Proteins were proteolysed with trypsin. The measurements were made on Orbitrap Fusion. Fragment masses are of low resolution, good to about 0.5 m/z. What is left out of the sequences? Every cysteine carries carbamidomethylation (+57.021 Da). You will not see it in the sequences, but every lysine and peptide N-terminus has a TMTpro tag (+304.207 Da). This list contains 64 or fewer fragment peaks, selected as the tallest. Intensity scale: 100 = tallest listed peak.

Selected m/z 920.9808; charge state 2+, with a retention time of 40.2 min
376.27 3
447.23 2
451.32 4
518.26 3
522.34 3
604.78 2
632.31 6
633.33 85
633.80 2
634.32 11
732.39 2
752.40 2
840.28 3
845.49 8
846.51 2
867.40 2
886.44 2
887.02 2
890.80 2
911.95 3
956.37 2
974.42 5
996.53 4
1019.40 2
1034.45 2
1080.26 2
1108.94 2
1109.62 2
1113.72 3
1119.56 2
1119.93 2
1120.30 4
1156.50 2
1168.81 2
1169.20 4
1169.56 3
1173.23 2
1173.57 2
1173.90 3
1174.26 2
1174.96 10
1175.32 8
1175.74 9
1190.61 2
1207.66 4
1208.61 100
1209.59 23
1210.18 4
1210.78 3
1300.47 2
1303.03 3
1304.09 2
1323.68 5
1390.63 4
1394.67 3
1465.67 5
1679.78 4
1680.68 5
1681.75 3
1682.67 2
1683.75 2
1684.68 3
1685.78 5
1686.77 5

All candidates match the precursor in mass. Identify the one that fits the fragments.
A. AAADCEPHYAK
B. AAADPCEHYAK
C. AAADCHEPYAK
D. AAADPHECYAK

Option D. Matched ions (b and y): 14 for A, 15 for B, 14 for C and 17 for D.

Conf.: 0.99
Peak annotations: 451.32 y1; 522.34 y2; 845.49 y4; 974.42 y5; 1208.61 y7; 604.78 y7++; 1323.68 y8; 1394.67 y9; 1465.67 y10; 376.27 b1; 447.23 b2; 518.26 b3; 633.33 b4; 867.40 b6; 996.53 b7; 1156.50 b8; 1390.63 b10; 1190.61 y7-H2O; 911.95 precursor-H2O++; 846.51 y4 isotope; 1209.59 y7 isotope